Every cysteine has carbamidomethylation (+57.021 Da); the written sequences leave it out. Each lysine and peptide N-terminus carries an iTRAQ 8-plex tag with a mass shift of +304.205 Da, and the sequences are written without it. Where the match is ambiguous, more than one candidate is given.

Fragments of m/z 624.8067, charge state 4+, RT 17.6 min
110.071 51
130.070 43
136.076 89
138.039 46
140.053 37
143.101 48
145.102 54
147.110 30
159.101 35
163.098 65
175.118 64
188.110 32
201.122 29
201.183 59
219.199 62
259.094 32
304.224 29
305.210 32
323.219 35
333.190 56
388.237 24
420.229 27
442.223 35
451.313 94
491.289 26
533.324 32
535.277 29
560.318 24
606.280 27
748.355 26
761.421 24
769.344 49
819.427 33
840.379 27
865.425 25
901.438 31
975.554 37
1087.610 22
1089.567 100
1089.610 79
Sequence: DDAAAALEQQQEAEAEAK (90%)
Modified residues: only the fixed ones
Error: -25.0 ppm
Matched intensity: 18%
Backbone bonds with an ion: 6 of 17
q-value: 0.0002
Species: Arachis hypogaea
Order not shown by the fragments: L7-A17
Interpreted peaks:
110.071 51 ?
130.070 43 ?
136.076 89 ?
138.039 46 ?
140.053 37 ?
143.101 48 ?
145.102 54 ?
147.110 30 ?
159.101 35 ?
163.098 65 ?
175.118 64 ?
188.110 32 ?
201.122 29 ?
201.183 59 ?
219.199 62 ?
259.094 32 ?
304.224 29 ?
305.210 32 intact tag
323.219 35 ?
333.190 56 ?
388.237 24 ?
420.229 27 b1
442.223 35 ?
451.313 94 y1
491.289 26 ?
533.324 32 ?
535.277 29 b2
560.318 24 ?
606.280 27 b3
748.355 26 b5
761.421 24 ?
769.344 49 ?
819.427 33 b6
840.379 27 ?
865.425 25 ?
901.438 31 y14-H2O^2+
975.554 37 ?
1087.610 22 ?
1089.567 100 ?
1089.610 79 ?

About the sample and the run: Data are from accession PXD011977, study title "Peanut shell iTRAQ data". Sample organism: Arachis hypogaea. The sample: run type: fraction series; material: shell; extract: high-pH reversed-phase peptide fraction; itraq channels: mixed treatment conditions. Cleavage enzyme: trypsin. Instrument of acquisition: TripleTOF 5600.